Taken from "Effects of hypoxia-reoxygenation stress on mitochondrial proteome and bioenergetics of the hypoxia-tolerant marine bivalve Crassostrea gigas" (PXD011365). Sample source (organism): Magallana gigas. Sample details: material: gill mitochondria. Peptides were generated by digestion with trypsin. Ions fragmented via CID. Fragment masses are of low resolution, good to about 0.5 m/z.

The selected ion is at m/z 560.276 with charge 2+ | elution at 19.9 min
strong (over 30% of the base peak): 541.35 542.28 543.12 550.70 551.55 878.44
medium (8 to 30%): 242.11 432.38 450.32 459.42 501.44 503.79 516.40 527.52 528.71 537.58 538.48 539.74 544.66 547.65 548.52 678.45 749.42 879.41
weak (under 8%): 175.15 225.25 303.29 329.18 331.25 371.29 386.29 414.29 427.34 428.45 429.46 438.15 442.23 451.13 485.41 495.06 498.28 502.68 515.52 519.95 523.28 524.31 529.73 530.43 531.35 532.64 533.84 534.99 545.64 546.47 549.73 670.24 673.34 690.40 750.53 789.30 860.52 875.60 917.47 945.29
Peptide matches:
#1 IQEALDM(ox)QR 0.99
Molecular formula: C45H78N14O17S | Monoisotopic mass: 1118.5390 Da | Explained intensity: 30% | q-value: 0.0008 | Precursor neutral mass: 1118.537 Da | Stretches of unproven order: L5-D6
Marked peaks:
175.15	y1
225.25	b2-NH3
242.11	b2
303.29	y2
371.29	b3
414.29	a4
432.38	y3-H2O
442.23	b4
450.32	y3
451.13	y3 13C
503.79	y8 2+
538.48	b5-NH3
678.45	y5
749.42	y6
750.53	y6 13C
860.52	y7-H2O
878.44	y7
879.41	y7 13C